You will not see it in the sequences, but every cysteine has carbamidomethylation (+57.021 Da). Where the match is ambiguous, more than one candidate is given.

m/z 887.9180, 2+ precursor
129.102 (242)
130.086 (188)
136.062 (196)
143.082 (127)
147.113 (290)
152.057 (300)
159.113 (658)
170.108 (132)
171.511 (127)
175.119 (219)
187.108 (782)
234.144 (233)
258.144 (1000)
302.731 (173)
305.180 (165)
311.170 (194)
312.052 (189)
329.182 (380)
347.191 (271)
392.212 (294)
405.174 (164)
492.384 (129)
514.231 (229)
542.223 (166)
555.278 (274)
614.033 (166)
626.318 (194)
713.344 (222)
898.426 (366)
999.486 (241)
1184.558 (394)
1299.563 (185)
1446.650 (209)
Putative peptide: SVAAFDGQTGQSAYSASK (confidence 99%)
Calculated mass: 1773.8170 Da; Precursor mass error: +2.5 ppm; Bond coverage: 14 of 17; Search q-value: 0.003; Specificity: one end was not made by the enzyme; Order taken from the database: S1-V2, G7-Q8, G10-Q11
Ion assignments:
mz,ion
129.102,y1-H2O
130.086,y1-NH3
143.082,internal-AA
147.113,y1
159.113,a2
187.108,b2
234.144,y2
258.144,b3
305.180,y3
311.170,b4-H2O
329.182,b4
392.212,y4
405.174,internal-AAFD
555.278,y5
626.318,y6
713.344,y7
898.426,y9
999.486,y10
1184.558,y12
1299.563,y13
1446.650,y14

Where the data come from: The study's record names Caenorhabditis elegans and Homo sapiens. The digesting enzyme was trypsin. How were the spectra acquired? On Q Exactive HF, using HCD.